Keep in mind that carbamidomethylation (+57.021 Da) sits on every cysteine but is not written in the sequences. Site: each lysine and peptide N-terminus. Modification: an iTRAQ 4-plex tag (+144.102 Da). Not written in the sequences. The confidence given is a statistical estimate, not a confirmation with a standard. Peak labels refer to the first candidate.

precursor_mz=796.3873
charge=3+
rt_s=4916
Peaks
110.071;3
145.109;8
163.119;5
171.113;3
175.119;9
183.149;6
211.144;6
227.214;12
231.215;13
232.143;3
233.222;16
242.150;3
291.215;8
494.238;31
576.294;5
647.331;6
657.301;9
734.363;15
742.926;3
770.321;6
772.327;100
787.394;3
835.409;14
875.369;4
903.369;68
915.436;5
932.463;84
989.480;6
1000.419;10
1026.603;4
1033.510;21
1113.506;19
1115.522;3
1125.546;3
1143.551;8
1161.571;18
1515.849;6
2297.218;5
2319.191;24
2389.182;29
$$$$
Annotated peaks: y1 at 175.12, y4 at 576.29, y5 at 647.33, y6 at 734.36, y7 at 835.41, y8 at 932.46, y9 at 1033.51, y10 at 1161.57, b1 at 232.14, b3 at 494.24, b4 at 657.30, b5 at 772.33, b6 at 903.37, b7 at 1000.42, b8 at 1113.51, y8-NH3 at 915.44, y10-H2O at 1143.55, a6 at 875.37, internal-PL-CO at 183.15, internal-PL at 211.14, internal-IQ at 242.15, tag ion at 145.11
Top hit: SFDYDMPLIQTPTSACQIR
Est. probability: 99%
Mods: only the fixed ones | Formula: C101[13C]3H163N26[15N]O33S2 | Matched intensity: 75% | Source protein: Quinolinate synthase (nadA, Q5F6I7) | Residues: 8-26 | Taxon: Neisseria gonorrhoeae

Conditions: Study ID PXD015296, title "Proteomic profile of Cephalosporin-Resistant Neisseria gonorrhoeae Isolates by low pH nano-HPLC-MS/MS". Origin (species): Neisseria gonorrhoeae. Cells grown 20 h on GC agar, lysed in urea/SDS with sonication, reduced, alkylated, acetone-precipitated, trypsin-digested, iTRAQ 4plex labelled and pooled; high-pH RP fractionation into 12 fractions; nano-LC C18 on Q Exactive. Protease: trypsin. Data acquired on Q Exactive.